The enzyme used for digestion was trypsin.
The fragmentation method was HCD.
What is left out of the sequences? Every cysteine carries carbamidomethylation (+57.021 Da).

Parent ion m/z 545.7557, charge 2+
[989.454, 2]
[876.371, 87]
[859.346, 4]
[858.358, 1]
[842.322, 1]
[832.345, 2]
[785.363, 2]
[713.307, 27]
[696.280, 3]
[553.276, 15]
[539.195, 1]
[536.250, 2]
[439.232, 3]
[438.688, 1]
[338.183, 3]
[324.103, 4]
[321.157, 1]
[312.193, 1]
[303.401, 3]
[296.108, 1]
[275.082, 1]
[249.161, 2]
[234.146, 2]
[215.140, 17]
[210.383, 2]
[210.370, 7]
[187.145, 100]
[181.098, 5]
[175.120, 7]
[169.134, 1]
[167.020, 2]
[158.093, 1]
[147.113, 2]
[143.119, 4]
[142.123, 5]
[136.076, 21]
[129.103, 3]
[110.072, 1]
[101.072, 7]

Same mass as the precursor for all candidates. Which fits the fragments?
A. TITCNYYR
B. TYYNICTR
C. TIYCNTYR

Candidate C, TIYCNTYR. Matches (b and y ions) = 6 for A, 2 for B and 9 for C.

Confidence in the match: 0.99
Fragment annotation:
* 136.076 = imm. Y
* 158.093 = y1-NH3
* 175.120 = y1
* 187.145 = a2
* 215.140 = b2
* 275.082 = CN internal
* 296.108 = YC-CO internal
* 321.157 = y2-NH3
* 324.103 = YC internal
* 338.183 = y2
* 438.688 = y6^2
* 439.232 = y3
* 536.250 = y4-NH3
* 539.195 = YCNT internal
* 553.276 = y4
* 696.280 = y5-NH3
* 713.307 = y5
* 858.358 = y6-H2O
* 859.346 = y6-NH3
* 876.371 = y6
* 989.454 = y7